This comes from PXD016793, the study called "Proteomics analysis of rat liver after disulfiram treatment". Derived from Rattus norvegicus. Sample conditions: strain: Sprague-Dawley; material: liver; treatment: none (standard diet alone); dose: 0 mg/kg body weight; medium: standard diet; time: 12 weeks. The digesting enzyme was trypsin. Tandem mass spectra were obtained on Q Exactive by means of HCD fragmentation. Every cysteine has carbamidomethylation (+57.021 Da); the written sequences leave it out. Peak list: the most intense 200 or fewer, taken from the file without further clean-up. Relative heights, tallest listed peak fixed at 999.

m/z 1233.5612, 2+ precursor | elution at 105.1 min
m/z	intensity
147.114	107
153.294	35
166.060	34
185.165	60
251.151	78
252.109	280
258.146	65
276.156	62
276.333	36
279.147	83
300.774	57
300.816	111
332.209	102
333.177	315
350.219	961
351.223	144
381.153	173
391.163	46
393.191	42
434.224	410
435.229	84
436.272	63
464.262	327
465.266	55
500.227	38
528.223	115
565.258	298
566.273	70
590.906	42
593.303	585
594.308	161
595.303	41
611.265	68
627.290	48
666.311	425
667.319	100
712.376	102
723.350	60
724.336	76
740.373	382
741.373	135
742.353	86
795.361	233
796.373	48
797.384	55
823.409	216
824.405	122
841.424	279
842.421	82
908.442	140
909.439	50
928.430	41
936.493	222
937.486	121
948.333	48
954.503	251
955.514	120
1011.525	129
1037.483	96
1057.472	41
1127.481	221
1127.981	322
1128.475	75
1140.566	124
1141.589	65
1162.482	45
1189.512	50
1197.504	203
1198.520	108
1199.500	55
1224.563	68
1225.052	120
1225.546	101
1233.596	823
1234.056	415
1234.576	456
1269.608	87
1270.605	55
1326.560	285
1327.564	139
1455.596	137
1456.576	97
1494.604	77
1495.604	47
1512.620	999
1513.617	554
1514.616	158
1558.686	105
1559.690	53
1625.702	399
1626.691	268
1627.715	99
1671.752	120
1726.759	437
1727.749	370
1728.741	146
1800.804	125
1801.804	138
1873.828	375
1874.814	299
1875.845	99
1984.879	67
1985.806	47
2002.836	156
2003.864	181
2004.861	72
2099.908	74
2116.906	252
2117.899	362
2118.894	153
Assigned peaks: y1 +K (147.11), y2 +E (276.16), y3 +G (333.18), y4 +T (434.22), y5 +M (565.26), y6 +T (666.31), y7 +E (795.36), y8 +L (908.44), y9 +E (1037.48), y10 +C (1197.50), y11 +E (1326.56), y12 +E (1455.60), y13 +G (1512.62), y14 +L (1625.70), y15 +T (1726.76), y16 +F (1873.83), y17 +E (2002.84), y18 +N (2116.91), y19^2 +H (1127.48), b3 +VIH (350.22), b4 +N (464.26), b5 +E (593.30), b6 +F (740.37), b7 +T (841.42), b8 +L (954.50), b9 +G (1011.53), b10 +E (1140.57), b11 +E (1269.61), b13 +CE (1558.69), b14 +L (1671.75), b15 +E (1800.80), y2-H2O (258.15), y13-H2O (1494.60), y17-H2O (1984.88), y18-NH3 (2099.91), b3-H2O (332.21), b6-NH3 (723.35), b7-H2O (823.41), b8-H2O (936.49), a2 (185.17), a6 (712.38), prec-H2O^2 (1224.56), prec-NH3^2 (1225.05), int IH (251.15), int HN (252.11), int HNE (381.15), int NEF (391.16), int HNEF (528.22), b3 M+1 (351.22), y4 M+1 (435.23), b4 M+1 (465.27), b5 M+1 (594.31), y6 M+1 (667.32), b6 M+1 (741.37), b7-H2O M+1 (824.41), b7 M+1 (842.42), y8 M+1 (909.44), b8 M+1 (955.51), y19^2 M+1 (1127.98), y19^2 M+2 (1128.48), prec-NH3^2 M+1 (1225.55), b11 M+1 (1270.61), y11 M+1 (1327.56), y13-H2O M+1 (1495.60), y13 M+1 (1513.62), y13 M+2 (1514.62), b13 M+1 (1559.69), y15 M+1 (1727.75), y15 M+2 (1728.74), b15 M+1 (1801.80), y18 M+1 (2117.90), y18 M+2 (2118.89)
Candidate sequences:
- VIHNEFTLGEECELETMTGEK [99%]
PTMs: only the fixed ones
Calculated mass: 2465.1090 Da
Error: -0.5 ppm
Cleavages seen: 19 of 20
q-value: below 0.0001
Observed mass: 2465.108 Da